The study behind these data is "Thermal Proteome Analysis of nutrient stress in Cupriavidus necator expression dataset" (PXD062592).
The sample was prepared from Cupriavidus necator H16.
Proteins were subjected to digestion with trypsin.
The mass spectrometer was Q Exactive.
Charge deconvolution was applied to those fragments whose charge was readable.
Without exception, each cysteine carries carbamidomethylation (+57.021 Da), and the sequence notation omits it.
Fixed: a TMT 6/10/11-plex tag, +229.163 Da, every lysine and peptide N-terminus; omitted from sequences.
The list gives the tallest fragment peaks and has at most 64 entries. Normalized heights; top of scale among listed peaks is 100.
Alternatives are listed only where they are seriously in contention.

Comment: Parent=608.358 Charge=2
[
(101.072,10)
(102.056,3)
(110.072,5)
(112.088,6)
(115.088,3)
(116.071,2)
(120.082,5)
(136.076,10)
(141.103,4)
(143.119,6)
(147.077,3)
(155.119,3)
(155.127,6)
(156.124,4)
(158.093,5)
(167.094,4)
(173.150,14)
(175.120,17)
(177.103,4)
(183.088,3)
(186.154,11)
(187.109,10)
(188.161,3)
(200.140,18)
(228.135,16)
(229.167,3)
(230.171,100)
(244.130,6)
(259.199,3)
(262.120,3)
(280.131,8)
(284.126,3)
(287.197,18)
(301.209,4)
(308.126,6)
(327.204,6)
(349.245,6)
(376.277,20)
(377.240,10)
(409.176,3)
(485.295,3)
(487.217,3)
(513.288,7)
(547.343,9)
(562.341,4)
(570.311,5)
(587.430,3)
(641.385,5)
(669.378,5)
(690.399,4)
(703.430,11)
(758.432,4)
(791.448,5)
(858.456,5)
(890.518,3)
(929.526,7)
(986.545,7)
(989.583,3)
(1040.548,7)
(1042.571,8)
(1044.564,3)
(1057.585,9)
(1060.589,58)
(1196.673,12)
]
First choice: GPEGVGNK
Certainty: likely
Matched peaks: tag ion at 230.171 | y1 at 376.277 | y5 at 703.430 | y3 at 547.343 | b3 at 513.288 | y7 at 929.526 | b5 at 669.378 | b4 at 570.311 | a5 at 641.385 | imm. E at 102.056 | a3 at 485.295 | a1 at 259.199